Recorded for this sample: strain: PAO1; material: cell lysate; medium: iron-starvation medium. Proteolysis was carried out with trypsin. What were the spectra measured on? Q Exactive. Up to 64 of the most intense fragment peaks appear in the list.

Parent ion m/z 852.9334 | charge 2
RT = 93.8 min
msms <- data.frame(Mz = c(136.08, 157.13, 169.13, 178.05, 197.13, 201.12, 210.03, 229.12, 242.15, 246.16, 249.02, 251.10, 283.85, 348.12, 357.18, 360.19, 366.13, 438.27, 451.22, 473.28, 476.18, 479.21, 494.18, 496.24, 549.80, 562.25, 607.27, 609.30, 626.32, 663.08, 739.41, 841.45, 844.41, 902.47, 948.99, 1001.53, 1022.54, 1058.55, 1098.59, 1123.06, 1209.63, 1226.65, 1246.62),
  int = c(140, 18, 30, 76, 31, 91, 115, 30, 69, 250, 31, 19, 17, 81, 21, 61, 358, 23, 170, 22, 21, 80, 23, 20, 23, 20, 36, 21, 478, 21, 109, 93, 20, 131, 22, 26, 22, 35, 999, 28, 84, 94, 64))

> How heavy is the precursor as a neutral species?
The calculation (m/z − 1.00728) × 2 returns 1703.852 Da.

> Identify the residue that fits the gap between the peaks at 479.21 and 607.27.
The spacing of 128.06 matches glutamine (Q), whose residue mass is 128.06.

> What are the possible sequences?
YSDIQPVYLPPADAR
Certainty: 0.99

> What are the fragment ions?
1098.59 -> y10+; 626.32 -> y6+; 366.13 -> b3+; 246.16 -> y2+; 451.22 -> a4+; 136.08 -> imm(Y); 902.47 -> y8+; 739.41 -> y7+; 1226.65 -> y11+; 201.12 -> int(DI-CO); 1209.63 -> y11-NH3+; 348.12 -> b3-H2O+; 479.21 -> b4+; 242.15 -> int(IQ); 360.19 -> int(PVY); 607.27 -> b5+; 197.13 -> int(PV); 169.13 -> int(PV-CO); 229.12 -> int(DI); 1001.53 -> y9+; 549.80 -> y10++; 438.27 -> int(IQPV); 473.28 -> int(PVYL); 357.18 -> int(DIQ); 609.30 -> y6-NH3+; 844.41 -> precursor-NH3++; 251.10 -> b2+

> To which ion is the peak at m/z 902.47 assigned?
At m/z 902.47 the ion is y8+, which denotes the last 8 residues (YLPPADAR), charge 1+.

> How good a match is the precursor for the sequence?
The theoretical m/z is 852.9332, which gives an error of +0.2 ppm.

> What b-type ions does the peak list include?
b2, b3, b4 and b5.